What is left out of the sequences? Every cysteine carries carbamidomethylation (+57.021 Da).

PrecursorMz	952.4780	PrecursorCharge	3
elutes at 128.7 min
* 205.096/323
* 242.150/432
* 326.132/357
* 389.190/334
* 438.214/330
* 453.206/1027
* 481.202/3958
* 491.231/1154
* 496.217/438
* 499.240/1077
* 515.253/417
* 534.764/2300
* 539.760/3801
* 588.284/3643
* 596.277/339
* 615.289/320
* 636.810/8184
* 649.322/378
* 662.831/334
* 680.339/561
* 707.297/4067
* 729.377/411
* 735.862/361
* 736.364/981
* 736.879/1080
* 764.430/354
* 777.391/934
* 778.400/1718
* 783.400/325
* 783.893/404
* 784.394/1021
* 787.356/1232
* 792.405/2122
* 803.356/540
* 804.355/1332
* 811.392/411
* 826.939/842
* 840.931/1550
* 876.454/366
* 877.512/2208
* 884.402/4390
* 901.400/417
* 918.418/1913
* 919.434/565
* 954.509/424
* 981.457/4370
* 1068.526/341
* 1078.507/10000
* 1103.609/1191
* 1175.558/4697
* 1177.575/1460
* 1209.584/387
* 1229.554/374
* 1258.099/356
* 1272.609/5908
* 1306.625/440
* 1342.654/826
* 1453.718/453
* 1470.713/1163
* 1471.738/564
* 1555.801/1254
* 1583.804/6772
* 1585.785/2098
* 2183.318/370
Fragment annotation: 205.096 -> y1 +W | 496.217 -> y4 +YGA | 787.356 -> y7 +PGH | 884.402 -> y8 +P | 981.457 -> y9 +P | 491.231 -> y9²⁺ | 1078.507 -> y10 +P | 539.760 -> y10²⁺ | 1175.558 -> y11 +P | 588.284 -> y11²⁺ | 1272.609 -> y12 +P | 636.810 -> y12²⁺ | 481.202 -> b4 | 707.297 -> b6 +PE | 804.355 -> b7 +P | 901.400 -> b8 +P | 515.253 -> b9²⁺ +K | 615.289 -> b11²⁺ +AE | 1342.654 -> b12 +L | 1470.713 -> b13 +Q | 735.862 -> b13²⁺ | 1583.804 -> b14 +L | 792.405 -> b14²⁺ | 840.931 -> b15²⁺ +P | 326.132 -> b3-H2O | 662.831 -> b12-H2O²⁺ | 783.400 -> b14-H2O²⁺ | 783.893 -> b14-NH3²⁺ | 453.206 -> a4 | 1555.801 -> a14 | 242.150 -> LQ internal | 389.190 -> PPGH internal
Likeliest peptide: (ac)-ATEHPEPPKAELQLPPPPPPGHYGAW
Estimated probability: 99%
Alternative assignments: none close
Matched intensity: 74%
Taxon: Homo sapiens
Measured neutral mass: 2854.412 Da

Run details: The sample originates from Homo sapiens. Sample details: strain: K562; treatment: none (nuclear proteome); extract: nuclear extract, FASP digest; method: label-free, SAX fractionation; fraction: SAX pH 4. Peptides were fragmented with HCD.